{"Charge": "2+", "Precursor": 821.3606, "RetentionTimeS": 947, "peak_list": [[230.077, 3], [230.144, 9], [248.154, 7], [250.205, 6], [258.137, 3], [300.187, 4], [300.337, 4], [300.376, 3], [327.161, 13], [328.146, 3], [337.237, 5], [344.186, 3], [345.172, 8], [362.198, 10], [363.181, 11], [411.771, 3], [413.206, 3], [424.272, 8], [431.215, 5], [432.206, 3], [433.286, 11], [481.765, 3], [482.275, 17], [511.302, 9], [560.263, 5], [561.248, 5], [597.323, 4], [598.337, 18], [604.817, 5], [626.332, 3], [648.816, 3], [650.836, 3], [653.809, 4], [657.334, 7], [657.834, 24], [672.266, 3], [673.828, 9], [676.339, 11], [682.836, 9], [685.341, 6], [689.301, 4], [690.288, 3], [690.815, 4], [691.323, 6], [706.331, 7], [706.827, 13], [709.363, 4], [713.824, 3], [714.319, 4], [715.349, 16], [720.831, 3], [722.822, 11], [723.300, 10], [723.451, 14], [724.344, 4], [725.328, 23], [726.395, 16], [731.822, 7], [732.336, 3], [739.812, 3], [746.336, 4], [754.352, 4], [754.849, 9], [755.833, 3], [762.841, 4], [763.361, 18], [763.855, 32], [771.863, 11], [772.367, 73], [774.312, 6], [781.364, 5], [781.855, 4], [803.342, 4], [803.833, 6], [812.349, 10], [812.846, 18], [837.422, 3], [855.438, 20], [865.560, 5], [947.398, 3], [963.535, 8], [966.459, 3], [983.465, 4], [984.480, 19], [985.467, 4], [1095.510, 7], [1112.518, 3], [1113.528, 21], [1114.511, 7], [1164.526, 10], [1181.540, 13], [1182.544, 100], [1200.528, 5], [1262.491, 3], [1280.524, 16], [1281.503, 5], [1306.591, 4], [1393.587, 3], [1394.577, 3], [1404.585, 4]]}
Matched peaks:
250.21: y2
337.24: y3
424.27: y4
511.30: y5
598.34: y6
726.40: y7
855.44: y8
984.48: y9
1113.53: y10
1280.52: y11
706.83: y12^2+
230.08: b2
362.20: b3
709.36: y7-NH3
837.42: y8-H2O
966.46: y9-H2O
1095.51: y10-H2O
1182.54: y11-H3PO4
657.83: y12-H3PO4^2+
715.35: y13-H3PO4^2+
755.83: y13-NH3^2+
344.19: b3-H2O
345.17: b3-NH3
431.22: b4-H3PO4
560.26: b5-H3PO4
689.30: b6-H3PO4
772.37: p-H3PO4^2+
812.35: p-H2O^2+
812.85: p-NH3^2+
248.15: int(DK[+4.0251])
Assignment: NDK[+4.0251]S[+79.9663]EEEQSSSSVK[+4.0251], 99%
Elemental formula: C60H93[2H]8N18O33P; Precursor mass error: +2.9 ppm; Cleavages seen: 11 of 13; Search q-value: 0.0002; Source protein: Heterogeneous nuclear ribonucleoproteins C1/C2 (HNRNPC, P07910); Protein positions: 230-243; Stretches of unproven order: N1-D2, V13-K14

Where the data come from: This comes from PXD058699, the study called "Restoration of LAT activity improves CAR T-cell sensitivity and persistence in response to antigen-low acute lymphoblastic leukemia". Species sampled: Homo sapiens. Sample conditions: strain: Jurkat (CD22BBz CAR clone) co-incubated with NALM6; material: cells; time: 15 min co-incubation; extract: phosphopeptides (TiO2 and Fe-NTA enrichment); fraction: high pH fraction 11. Digestion: trypsin. The peptide ions were fragmented by HCD; the mass spectrometer was Q Exactive HF-X.